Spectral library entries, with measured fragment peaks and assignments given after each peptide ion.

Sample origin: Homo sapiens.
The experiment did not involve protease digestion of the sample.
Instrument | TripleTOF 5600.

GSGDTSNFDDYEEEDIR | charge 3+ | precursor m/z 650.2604
102.058|135
136.077|412 <Y immonium>
239.166|130
241.083|131
251.098|116
288.188|294
288.201|999 <y2>
288.213|384
349.230|119
382.146|150
403.227|255 <y3>
403.236|124
418.147|190 <b5>
469.178|141
532.270|160 <y4>
601.224|131 <b7-H2O>
643.302|146 <y5-H2O>
643.308|179
661.294|411
661.306|546
661.316|620 <y5>
661.324|445
661.330|340
661.341|135
661.347|135
772.366|176
790.333|180
790.342|251
790.350|251
790.357|502 <y6>
790.370|251
790.381|431
881.303|146
881.319|229 <b9>
893.284|121
921.387|123
935.404|186 <y7-H2O>
953.422|229 <y7>
953.451|170
978.356|127 <b10-H2O>
995.287|132
996.322|138
996.353|464 <b10>
996.362|194
996.383|232
1050.413|132 <y8-H2O>
1063.514|319
1068.446|117 <y8>
1068.463|238
1124.585|119
1141.395|160 <b11-H2O>
1159.402|140 <b11>
1167.568|121
1183.461|162 <y9>
1270.436|125 <b12-H2O>
1283.544|125
1288.486|125
1299.527|155
1405.466|130
1409.550|161
1494.360|133
1531.590|185 <y12>
1926.932|150
1947.707|151
ID confidence: 99%

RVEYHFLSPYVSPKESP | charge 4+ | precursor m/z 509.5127
110.073|158 <H immonium>
116.071|236 <y1>
120.081|186 <b2-NH3++>
129.103|140
136.076|107 <Y immonium>
157.096|66
185.091|82 <y2-H2O>
226.155|219 <int. PK>
233.129|204 <int. PY-CO>
261.122|82 <int. PY>
329.182|137
355.201|111 <int. PKE>
373.172|127
385.220|156 <b3>
424.223|116
442.227|415 <y4-H2O>
460.235|109 <y4>
460.249|98
473.253|121 <b7++>
493.582|81 <b12+++>
505.015|66 <precursor-H2O++++>
511.256|90
520.287|70 <a4>
529.264|339
548.272|229
548.290|268 <b4>
557.296|729 <y5>
565.305|80
625.372|123
632.828|346
640.671|140 <b16+++>
644.325|843 <y6>
646.820|425 <b10++>
657.350|106 <a5>
685.338|870 <b5>
685.361|330
696.351|150 <b11++>
743.380|117
743.403|160 <y7>
743.427|77
804.408|65
832.394|72
832.412|374 <b6>
917.493|82
917.518|72
945.479|94
945.497|119 <b7>
945.514|189
1004.530|123 <a8>
1014.494|80
1014.521|955 <b8-H2O>
1032.504|136
1032.522|999 <b8>
1032.550|157
1111.576|198 <b9-H2O>
1129.572|160 <b9>
1292.659|827 <b10>
1391.699|353 <b11>
1460.760|71 <b12-H2O>
1478.701|83
1478.739|88 <b12>
1478.777|77
1918.945|209
2034.027|521
ID confidence: 99%